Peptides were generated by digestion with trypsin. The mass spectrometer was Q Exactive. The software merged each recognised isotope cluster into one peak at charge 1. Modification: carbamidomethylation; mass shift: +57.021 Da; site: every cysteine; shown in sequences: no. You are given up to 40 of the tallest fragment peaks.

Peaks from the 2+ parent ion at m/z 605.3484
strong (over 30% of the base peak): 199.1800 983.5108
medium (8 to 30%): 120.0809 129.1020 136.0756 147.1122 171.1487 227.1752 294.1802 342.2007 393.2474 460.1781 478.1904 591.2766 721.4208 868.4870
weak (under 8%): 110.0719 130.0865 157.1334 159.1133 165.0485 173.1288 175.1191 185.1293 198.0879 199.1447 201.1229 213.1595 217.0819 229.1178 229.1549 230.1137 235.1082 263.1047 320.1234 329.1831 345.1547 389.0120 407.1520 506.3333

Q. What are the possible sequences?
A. IIDFGSAIVFK
Certainty: 99%
Could also be: none in contention

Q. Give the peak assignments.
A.
* 199.1800 = a2
* 983.5108 = y9
* 120.0809 = immonium F
* 227.1752 = b2
* 294.1802 = y2
* 393.2474 = y3
* 129.1020 = y1-H2O
* 147.1122 = y1
* 868.4870 = y8
* 721.4208 = y7
* 342.2007 = b3
* 130.0865 = y1-NH3
* 329.1831 = GSAI internal
* 229.1178 = ID internal
* 407.1520 = DFGS internal
* 201.1229 = ID-CO internal
* 157.1334 = AI-CO internal
* 506.3333 = y4
* 320.1234 = DFG internal
* 185.1293 = AI internal
* 213.1595 = IV internal